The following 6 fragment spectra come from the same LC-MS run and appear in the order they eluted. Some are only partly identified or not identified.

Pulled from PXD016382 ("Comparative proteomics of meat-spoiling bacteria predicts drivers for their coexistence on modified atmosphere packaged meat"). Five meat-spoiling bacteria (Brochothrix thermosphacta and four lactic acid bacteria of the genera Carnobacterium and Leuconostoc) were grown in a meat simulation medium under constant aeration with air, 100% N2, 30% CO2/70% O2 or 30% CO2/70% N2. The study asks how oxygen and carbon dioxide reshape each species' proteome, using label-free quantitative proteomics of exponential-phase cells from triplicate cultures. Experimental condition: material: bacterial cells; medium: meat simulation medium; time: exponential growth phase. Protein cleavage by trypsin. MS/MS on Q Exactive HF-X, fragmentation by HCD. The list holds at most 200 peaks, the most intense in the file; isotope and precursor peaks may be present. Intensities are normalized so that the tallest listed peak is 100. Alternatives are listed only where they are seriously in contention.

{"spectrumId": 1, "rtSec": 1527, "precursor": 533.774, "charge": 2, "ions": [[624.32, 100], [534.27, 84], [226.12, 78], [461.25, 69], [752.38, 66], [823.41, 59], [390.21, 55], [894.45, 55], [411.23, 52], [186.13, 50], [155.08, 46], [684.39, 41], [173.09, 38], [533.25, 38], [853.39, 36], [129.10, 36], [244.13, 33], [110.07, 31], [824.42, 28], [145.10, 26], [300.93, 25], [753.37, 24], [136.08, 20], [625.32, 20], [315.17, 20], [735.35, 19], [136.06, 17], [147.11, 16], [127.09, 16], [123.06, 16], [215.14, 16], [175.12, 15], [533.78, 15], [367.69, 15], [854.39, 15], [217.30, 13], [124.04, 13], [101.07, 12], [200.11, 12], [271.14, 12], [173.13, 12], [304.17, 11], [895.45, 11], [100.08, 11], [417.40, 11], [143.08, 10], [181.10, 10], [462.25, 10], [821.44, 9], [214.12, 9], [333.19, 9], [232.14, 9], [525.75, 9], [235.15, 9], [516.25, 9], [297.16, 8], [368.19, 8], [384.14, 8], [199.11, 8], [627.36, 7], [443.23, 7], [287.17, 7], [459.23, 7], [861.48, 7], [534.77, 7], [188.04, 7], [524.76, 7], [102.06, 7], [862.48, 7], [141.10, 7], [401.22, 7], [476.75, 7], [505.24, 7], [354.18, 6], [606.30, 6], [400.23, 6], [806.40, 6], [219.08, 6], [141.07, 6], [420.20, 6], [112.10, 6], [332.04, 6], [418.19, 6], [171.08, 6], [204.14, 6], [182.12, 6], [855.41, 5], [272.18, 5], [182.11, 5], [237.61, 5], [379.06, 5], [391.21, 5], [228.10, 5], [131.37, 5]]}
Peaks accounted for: 101.07 is immonium Q, 136.08 is immonium Y, 143.08 is int AA, 145.10 is a2, 155.08 is b2-H2O, 173.09 is b2, 175.12 is y1, 200.11 is int AQ, 226.12 is b3-H2O, 232.14 is y2, 244.13 is b3, 271.14 is int AAQ, 287.17 is a4, 297.16 is b4-H2O, 315.17 is b4, 333.19 is y3, 367.69 is y7-H2O²⁺, 368.19 is y7-H2O²⁺ isotope, 390.21 is y4, 443.23 is b5, 461.25 is y5, 462.25 is y5 isotope, 524.76 is p-H2O²⁺, 606.30 is b6, 624.32 is y6, 625.32 is y6 isotope, 735.35 is y7-NH3, 752.38 is y7, 753.37 is y7 isotope, 806.40 is y8-NH3, 823.41 is y8, 824.42 is y8 isotope, 894.45 is y9, 895.45 is y9 isotope
Peptide: ATAAQYAGTGR - 75%
Precursor neutral mass: 1065.533 Da

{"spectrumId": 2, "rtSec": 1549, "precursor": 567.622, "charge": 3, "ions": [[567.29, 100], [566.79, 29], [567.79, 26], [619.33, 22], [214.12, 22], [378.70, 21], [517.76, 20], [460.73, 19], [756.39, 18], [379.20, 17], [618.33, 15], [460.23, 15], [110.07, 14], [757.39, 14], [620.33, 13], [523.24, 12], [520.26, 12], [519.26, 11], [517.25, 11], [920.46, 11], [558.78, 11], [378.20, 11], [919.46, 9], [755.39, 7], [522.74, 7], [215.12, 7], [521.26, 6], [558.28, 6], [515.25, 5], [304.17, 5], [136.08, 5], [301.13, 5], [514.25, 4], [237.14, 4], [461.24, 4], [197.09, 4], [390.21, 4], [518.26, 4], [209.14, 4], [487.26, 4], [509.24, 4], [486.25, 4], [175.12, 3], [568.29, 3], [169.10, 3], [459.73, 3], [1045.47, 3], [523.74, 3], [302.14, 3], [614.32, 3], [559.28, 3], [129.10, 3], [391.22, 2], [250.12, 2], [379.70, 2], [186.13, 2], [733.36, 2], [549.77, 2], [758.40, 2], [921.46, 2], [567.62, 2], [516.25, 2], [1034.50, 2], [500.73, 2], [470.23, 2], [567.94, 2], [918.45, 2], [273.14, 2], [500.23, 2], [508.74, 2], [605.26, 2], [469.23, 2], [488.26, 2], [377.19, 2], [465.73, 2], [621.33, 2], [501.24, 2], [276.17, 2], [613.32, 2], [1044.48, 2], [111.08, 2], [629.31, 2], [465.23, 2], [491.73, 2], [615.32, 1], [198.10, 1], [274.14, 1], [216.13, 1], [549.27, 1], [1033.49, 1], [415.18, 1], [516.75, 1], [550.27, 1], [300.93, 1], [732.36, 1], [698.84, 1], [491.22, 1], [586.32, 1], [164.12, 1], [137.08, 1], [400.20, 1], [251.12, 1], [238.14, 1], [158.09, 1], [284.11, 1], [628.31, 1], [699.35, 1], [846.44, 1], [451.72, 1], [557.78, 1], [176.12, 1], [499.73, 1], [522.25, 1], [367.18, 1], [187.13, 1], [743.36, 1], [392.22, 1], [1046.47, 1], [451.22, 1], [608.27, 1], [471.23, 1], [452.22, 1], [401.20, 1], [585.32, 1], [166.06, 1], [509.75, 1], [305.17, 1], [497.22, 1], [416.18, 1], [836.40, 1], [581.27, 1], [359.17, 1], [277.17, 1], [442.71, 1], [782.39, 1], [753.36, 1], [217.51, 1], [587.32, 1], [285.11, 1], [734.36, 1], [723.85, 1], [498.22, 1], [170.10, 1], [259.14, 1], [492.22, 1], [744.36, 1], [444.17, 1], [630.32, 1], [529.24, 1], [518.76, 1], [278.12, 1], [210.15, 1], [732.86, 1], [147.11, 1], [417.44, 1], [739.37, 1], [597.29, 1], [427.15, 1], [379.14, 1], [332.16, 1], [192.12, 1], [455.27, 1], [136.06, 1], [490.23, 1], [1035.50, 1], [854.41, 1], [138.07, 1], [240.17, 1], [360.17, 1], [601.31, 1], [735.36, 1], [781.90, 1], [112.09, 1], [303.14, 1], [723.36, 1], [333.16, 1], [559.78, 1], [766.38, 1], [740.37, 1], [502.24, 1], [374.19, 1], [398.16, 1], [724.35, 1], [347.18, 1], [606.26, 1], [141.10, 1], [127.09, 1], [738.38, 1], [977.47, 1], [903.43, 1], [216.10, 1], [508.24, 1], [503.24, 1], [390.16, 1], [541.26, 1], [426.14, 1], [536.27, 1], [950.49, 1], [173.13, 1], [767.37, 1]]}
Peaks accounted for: 110.07 is immonium H, 111.08 is immonium H isotope, 112.09 is immonium R-NH3, 158.09 is y1-NH3, 175.12 is y1, 176.12 is y1 isotope, 209.14 is a2, 210.15 is a2 isotope, 237.14 is b2, 238.14 is b2 isotope, 304.17 is y2, 305.17 is y2 isotope, 347.18 is b3-H2O, 367.18 is y6²⁺, 377.19 is b7²⁺, 490.23 is y4, 567.29 is p³⁺, 567.62 is p³⁺ isotope, 581.27 is b5, 597.29 is b11-NH3²⁺, 605.26 is y5, 606.26 is y5 isotope, 698.84 is b13²⁺, 699.35 is b13²⁺ isotope, 723.36 is y13-H2O²⁺, 723.85 is y13-NH3²⁺, 724.35 is y13-NH3²⁺ isotope, 732.36 is y13²⁺, 732.86 is y13²⁺ isotope, 733.36 is y6, 734.36 is y6 isotope, 735.36 is y6 2nd isotope, 753.36 is b7, 781.90 is y14²⁺, 782.39 is y14²⁺ isotope, 836.40 is b8-H2O, 846.44 is y7, 854.41 is b8
Peptide: HVQSETATIKDADER via the M+1 peak - 65%
Precursor neutral mass: 1699.844 Da (M+1 peak)

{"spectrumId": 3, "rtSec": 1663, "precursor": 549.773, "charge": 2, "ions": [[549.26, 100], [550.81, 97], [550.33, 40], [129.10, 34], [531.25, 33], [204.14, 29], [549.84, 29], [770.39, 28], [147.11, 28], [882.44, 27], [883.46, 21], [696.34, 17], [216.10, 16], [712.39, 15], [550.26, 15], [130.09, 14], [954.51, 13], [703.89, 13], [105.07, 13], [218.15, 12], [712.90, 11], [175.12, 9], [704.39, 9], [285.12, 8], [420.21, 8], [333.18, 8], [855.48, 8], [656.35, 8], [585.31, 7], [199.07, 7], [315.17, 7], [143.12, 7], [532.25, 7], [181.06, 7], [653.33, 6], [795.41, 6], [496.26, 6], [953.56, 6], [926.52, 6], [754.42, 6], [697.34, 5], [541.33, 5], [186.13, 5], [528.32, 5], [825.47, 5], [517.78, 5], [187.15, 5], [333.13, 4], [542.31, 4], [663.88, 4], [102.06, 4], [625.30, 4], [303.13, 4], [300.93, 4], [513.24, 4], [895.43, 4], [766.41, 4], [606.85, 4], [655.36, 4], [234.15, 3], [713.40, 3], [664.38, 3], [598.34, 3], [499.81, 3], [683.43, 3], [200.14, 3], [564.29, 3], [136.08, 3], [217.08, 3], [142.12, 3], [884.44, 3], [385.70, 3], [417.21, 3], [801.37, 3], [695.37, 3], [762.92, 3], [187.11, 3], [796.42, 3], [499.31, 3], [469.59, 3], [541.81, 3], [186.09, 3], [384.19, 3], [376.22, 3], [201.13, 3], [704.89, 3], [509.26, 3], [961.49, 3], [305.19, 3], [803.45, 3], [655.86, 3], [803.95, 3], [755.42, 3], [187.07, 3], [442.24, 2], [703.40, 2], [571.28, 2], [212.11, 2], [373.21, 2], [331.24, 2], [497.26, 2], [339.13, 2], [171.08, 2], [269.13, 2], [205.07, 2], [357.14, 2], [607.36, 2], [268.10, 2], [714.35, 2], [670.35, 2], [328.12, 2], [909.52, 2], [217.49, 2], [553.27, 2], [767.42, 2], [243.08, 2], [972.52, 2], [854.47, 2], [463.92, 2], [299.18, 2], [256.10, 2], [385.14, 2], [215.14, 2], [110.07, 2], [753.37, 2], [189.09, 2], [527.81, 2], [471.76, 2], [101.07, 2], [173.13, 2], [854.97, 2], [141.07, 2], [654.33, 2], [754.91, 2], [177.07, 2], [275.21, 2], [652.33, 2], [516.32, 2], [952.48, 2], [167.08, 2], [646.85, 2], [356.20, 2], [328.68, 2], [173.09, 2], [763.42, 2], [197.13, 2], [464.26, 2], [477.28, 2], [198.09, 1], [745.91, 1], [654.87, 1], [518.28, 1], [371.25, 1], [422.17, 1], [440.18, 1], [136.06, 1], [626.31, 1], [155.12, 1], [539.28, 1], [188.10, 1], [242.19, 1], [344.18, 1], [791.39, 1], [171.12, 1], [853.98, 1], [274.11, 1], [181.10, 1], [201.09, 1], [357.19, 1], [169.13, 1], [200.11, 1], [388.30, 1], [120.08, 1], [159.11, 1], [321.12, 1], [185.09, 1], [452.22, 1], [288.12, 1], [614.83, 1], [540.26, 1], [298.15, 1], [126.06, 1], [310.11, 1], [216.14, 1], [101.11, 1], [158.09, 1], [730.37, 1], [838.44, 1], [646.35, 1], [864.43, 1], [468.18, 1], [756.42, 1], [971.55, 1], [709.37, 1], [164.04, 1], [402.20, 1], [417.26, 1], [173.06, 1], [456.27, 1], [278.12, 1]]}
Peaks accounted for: 101.07 is immonium Q, 101.11 is immonium K, 129.10 is y1-H2O, 130.09 is y1-NH3, 136.08 is immonium Y, 141.07 is b2-CH4SO, 147.11 is y1, 177.07 is a2, 205.07 is b2, 216.14 is y2-H2O, 234.15 is y2, 269.13 is b3-CH4SO, 305.19 is y3, 333.13 is b3, 376.22 is y4, 496.26 is b5-CH4SO, 517.78 is p-CH4SO²⁺, 518.28 is p-CH4SO²⁺ isotope, 653.33 is y6
Peptide: M[+15.9949]GQINYAASK - 90%
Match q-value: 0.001
Precursor neutral mass: 1097.531 Da
Peptide ends: one end was not made by the enzyme
Order not shown by the fragments: M1-G2, N5-Y6

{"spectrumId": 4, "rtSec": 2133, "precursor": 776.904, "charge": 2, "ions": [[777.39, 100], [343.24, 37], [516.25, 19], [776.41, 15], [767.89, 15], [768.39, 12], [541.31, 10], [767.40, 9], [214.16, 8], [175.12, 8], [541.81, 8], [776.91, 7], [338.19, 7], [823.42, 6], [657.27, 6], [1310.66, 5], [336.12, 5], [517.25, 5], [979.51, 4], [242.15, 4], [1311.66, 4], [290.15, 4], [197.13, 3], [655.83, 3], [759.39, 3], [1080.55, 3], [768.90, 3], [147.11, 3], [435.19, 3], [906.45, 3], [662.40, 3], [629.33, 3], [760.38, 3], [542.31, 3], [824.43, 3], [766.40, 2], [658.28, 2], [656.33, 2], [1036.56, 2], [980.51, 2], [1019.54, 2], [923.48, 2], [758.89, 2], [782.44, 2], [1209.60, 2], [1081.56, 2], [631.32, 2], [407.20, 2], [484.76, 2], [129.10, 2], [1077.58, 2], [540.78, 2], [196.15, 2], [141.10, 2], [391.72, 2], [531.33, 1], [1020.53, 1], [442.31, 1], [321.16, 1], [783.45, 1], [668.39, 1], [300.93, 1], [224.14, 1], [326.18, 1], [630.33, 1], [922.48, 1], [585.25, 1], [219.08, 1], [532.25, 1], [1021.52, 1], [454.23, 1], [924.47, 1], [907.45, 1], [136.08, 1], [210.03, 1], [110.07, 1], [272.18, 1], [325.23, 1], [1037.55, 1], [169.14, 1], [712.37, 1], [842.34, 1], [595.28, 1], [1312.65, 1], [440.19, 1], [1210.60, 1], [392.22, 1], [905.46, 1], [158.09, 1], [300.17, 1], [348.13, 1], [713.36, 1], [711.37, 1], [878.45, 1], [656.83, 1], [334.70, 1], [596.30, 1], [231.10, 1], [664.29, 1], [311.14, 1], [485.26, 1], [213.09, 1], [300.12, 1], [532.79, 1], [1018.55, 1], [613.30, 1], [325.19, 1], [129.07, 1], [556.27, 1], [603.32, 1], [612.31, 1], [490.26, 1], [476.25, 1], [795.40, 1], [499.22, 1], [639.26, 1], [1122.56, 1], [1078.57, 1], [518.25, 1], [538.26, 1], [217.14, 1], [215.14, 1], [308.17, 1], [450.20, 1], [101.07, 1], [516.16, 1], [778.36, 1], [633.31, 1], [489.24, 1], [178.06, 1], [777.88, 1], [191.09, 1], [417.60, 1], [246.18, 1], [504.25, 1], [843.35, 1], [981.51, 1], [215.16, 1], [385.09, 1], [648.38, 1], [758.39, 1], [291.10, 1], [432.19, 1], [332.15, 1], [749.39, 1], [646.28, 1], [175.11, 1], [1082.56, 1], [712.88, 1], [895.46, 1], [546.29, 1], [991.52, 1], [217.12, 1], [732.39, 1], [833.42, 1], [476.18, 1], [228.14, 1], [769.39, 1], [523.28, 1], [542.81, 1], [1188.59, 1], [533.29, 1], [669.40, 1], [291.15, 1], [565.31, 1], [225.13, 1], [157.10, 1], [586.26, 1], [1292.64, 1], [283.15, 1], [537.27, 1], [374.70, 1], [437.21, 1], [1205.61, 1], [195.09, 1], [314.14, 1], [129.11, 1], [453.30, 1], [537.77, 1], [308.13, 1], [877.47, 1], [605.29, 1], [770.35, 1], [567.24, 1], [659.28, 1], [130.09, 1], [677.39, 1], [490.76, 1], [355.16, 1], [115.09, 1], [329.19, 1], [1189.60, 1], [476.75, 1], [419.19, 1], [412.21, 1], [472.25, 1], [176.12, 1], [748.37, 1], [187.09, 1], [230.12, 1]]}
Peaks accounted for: 101.07 is a1, 110.07 is immonium H, 158.09 is y1-NH3, 175.12 is y1, 176.12 is y1 isotope, 214.16 is a2, 215.16 is a2 isotope, 224.14 is b2-H2O, 225.13 is b2-NH3, 242.15 is b2, 290.15 is y2, 291.15 is y2 isotope, 314.14 is int TET-H2O, 325.19 is b3-H2O, 326.18 is b3-NH3, 332.15 is int TET, 412.21 is y7²⁺, 419.19 is y3, 454.23 is b4-H2O, 472.25 is b4, 490.26 is y9²⁺, 490.76 is y9²⁺ isotope, 499.22 is y4-NH3, 516.25 is y4, 517.25 is y4 isotope, 518.25 is y4 2nd isotope, 540.78 is y10²⁺, 556.27 is b5-NH3, 596.30 is y11-H2O²⁺, 612.31 is b6-H2O, 613.30 is b6-NH3, 629.33 is y5, 655.83 is y12²⁺, 656.33 is y12²⁺ isotope, 656.83 is y12²⁺ 2nd isotope, 711.37 is b7-H2O, 712.37 is y13²⁺, 712.88 is y13²⁺ isotope, 766.40 is y6, 767.40 is p-H2O²⁺, 767.89 is p-NH3²⁺, 768.39 is p-NH3²⁺ isotope, 768.90 is p-NH3²⁺ 2nd isotope, 769.39 is p-NH3²⁺ 3rd isotope, 823.42 is y7, 905.46 is b9-H2O, 906.45 is b9-NH3, 907.45 is b9-NH3 isotope, 922.48 is y8, 923.48 is b9, 924.47 is b9 isotope, 979.51 is y9, 980.51 is y9 isotope, 981.51 is y9 2nd isotope, 1018.55 is b10-H2O, 1019.54 is b10-NH3, 1036.56 is b10, 1037.55 is b10 isotope, 1080.55 is y10, 1081.56 is y10 isotope, 1082.56 is y10 2nd isotope, 1209.60 is y11, 1210.60 is y11 isotope, 1292.64 is y12-H2O, 1310.66 is y12, 1311.66 is y12 isotope, 1312.65 is y12 2nd isotope
Peptide: QITETGVGHIPEDR via the M+1 peak - 99%
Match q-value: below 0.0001
Precursor neutral mass: 1551.793 Da (M+1 peak)
Order not shown by the fragments: none

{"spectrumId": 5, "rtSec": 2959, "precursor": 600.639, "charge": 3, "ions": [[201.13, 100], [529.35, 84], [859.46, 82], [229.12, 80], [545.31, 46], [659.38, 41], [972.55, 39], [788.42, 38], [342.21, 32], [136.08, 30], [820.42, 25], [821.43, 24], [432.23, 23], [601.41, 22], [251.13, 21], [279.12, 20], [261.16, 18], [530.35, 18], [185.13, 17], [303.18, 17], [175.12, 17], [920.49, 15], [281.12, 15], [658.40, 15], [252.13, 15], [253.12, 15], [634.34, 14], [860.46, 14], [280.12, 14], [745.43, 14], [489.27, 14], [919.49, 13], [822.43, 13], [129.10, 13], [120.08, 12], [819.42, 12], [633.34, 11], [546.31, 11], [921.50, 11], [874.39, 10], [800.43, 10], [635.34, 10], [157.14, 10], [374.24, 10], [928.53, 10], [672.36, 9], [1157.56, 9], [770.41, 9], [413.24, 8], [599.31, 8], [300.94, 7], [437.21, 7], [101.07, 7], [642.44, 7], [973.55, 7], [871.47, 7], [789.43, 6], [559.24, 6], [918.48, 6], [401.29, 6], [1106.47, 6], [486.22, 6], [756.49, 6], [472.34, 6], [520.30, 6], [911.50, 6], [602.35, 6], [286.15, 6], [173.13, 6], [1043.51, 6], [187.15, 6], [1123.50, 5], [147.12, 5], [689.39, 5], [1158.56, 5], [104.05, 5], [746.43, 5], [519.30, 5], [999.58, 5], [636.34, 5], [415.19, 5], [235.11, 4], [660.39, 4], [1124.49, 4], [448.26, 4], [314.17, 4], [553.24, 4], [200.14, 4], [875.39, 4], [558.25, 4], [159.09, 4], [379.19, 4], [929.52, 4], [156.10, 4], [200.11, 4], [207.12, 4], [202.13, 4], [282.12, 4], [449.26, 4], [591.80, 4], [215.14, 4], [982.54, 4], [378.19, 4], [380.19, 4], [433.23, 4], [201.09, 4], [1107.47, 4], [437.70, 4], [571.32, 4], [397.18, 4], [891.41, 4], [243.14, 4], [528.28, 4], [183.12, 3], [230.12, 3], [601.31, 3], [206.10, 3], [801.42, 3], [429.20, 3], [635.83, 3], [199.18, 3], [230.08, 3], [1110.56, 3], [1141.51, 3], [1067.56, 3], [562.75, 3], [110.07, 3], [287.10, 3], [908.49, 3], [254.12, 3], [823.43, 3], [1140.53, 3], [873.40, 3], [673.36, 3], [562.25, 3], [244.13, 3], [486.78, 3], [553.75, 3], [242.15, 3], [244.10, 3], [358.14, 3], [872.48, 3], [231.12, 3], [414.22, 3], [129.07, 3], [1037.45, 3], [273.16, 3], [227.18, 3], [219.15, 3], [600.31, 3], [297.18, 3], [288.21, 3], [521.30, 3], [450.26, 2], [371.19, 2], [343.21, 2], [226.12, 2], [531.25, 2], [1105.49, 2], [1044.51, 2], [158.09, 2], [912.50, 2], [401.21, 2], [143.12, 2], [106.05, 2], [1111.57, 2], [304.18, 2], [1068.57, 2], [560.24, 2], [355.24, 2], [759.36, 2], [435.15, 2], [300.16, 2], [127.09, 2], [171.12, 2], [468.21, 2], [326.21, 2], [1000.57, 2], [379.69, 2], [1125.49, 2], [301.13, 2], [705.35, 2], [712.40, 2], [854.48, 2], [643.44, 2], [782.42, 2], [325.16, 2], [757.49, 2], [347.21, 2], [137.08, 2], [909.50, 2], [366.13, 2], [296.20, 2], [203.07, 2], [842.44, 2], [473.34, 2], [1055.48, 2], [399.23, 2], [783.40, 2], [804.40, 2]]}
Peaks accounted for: 101.07 is a1, 110.07 is immonium H, 120.08 is immonium F, 136.08 is immonium Y, 137.08 is immonium Y isotope, 158.09 is y1-NH3, 175.12 is y1, 273.16 is y4²⁺, 286.15 is y2-NH3, 303.18 is y2, 304.18 is y2 isotope, 379.69 is b6-H2O²⁺, 380.19 is b6-NH3²⁺, 414.22 is y3-H2O, 432.23 is y3, 433.23 is y3 isotope, 437.21 is b7-H2O²⁺, 437.70 is b7-H2O²⁺ isotope, 545.31 is y4, 546.31 is y4 isotope, 558.25 is b4-H2O, 559.24 is b4-NH3, 560.24 is b4-NH3 isotope, 562.25 is b9-H2O²⁺, 562.75 is b9-H2O²⁺ isotope, 658.40 is y5, 745.43 is y6, 746.43 is y6 isotope, 759.36 is b6-NH3, 873.40 is b7-H2O, 874.39 is b7-NH3, 875.39 is b7-NH3 isotope, 891.41 is b7, 908.49 is y7, 909.50 is y7 isotope, 1037.45 is b8-NH3, 1110.56 is y9, 1111.57 is y9 isotope, 1123.50 is b9-H2O, 1124.49 is b9-NH3, 1125.49 is b9-NH3 isotope, 1141.51 is b9
Peptide: QFYHLSDYSIIEQR via the M+1 peak - 99%
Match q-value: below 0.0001
Precursor neutral mass: 1798.895 Da (M+1 peak)
Order not shown by the fragments: Q1-L5, S6-D7

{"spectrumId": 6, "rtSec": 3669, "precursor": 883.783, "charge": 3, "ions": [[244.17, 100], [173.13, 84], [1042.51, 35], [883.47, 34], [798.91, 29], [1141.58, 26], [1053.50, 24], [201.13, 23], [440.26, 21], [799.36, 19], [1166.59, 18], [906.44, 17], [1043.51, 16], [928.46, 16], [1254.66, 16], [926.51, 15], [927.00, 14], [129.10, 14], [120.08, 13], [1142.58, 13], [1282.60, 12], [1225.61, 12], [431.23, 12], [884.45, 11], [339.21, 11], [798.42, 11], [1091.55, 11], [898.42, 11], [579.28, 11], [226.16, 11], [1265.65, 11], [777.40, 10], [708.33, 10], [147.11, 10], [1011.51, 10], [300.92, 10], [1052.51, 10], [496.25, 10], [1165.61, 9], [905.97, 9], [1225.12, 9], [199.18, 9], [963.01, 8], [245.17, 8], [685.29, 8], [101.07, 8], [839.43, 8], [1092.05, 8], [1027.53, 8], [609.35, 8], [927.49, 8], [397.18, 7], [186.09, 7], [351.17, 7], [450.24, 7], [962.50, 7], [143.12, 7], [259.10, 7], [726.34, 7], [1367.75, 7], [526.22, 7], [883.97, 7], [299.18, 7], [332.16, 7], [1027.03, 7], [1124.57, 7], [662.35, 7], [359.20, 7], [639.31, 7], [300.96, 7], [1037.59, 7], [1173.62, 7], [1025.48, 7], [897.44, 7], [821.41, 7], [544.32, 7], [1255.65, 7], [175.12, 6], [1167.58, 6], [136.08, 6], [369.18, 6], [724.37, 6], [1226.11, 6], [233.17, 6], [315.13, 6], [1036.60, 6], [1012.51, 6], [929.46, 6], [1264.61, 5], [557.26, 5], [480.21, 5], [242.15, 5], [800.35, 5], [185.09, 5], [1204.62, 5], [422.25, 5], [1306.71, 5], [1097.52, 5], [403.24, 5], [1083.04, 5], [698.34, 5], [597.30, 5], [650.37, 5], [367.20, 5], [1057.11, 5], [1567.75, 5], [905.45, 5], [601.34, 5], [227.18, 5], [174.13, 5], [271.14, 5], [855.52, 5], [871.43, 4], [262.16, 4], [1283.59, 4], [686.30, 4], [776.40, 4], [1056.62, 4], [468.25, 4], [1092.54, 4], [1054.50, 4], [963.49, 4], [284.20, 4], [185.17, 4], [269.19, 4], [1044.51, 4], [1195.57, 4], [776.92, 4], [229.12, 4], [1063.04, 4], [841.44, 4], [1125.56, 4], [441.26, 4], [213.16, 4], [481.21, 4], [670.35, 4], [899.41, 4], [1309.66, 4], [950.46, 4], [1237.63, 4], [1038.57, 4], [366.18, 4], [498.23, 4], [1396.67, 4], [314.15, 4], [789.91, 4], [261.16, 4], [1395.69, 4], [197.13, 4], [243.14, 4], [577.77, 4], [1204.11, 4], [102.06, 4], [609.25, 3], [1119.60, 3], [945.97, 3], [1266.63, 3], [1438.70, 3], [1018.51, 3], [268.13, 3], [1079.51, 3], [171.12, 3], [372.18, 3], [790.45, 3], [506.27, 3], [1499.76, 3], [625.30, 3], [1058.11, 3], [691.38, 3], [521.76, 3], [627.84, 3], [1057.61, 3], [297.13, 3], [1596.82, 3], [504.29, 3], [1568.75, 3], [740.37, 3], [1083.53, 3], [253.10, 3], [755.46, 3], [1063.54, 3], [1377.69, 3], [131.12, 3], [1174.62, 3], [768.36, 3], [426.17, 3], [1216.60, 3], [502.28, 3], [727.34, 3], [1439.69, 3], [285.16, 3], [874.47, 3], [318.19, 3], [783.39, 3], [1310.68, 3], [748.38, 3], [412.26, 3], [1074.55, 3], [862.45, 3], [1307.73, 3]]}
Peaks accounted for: 101.07 is immonium Q, 102.06 is immonium E, 120.08 is immonium F, 129.10 is y1-H2O, 143.12 is int GL-CO, 147.11 is y1, 171.12 is int GL, 173.13 is a2, 174.13 is a2 isotope, 185.17 is int LV-CO, 186.09 is int GQ, 199.18 is int LL-CO, 201.13 is b2, 213.16 is int LV, 226.16 is y2-H2O, 227.18 is int LL, 229.12 is int DL, 242.15 is int QL, 243.14 is int LE, 244.17 is y2, 245.17 is y2 isotope, 253.10 is int HD, 259.10 is int EE, 268.13 is int N[-17.0265]GL, 271.14 is int VNG, 297.13 is int EGQ-H2O, 299.18 is int GQL, 315.13 is int EGQ, 359.20 is y3, 366.18 is int DLH, 367.20 is int VN[-17.0265]GL, 372.18 is int LEE, 397.18 is int N[-17.0265]GLE, 412.26 is int GQLL, 440.26 is a5, 441.26 is a5 isotope, 450.24 is b5-H2O, 468.25 is b5, 481.21 is int DLHD, 496.25 is y4, 521.76 is y9²⁺, 579.28 is b6-H2O, 597.30 is b6, 609.35 is y5, 627.84 is y11²⁺, 698.34 is a7, 708.33 is b7-H2O, 724.37 is y6, 726.34 is b7, 727.34 is b7 isotope, 776.92 is y14²⁺, 821.41 is b8-H2O, 839.43 is b8, 841.44 is y15²⁺, 871.43 is y7, 905.97 is y16²⁺, 928.46 is y8, 929.46 is y8 isotope, 950.46 is b9-H2O, 962.50 is y17²⁺, 963.01 is y17²⁺ isotope, 1018.51 is y18-NH3²⁺, 1025.48 is y9-NH3, 1027.03 is y18²⁺, 1042.51 is y9, 1043.51 is y9 isotope, 1044.51 is y9 2nd isotope, 1079.51 is b10-H2O, 1083.04 is y19-NH3²⁺, 1091.55 is y19²⁺, 1092.05 is y19²⁺ isotope, 1092.54 is y19²⁺ 2nd isotope, 1097.52 is b10, 1141.58 is y10, 1142.58 is y10 isotope, 1216.60 is y22-NH3²⁺, 1225.12 is y22²⁺, 1225.61 is y22²⁺ isotope, 1226.11 is y22²⁺ 2nd isotope, 1237.63 is y11-NH3, 1254.66 is y11, 1265.65 is y23-H2O²⁺, 1282.60 is b12, 1283.59 is b12 isotope, 1367.75 is y12, 1377.69 is b13-H2O, 1395.69 is b13
Peptide: TVN[-17.0265]GLEEIEEGQLLVNGFDLHDPK - 70%
Precursor neutral mass: 2648.327 Da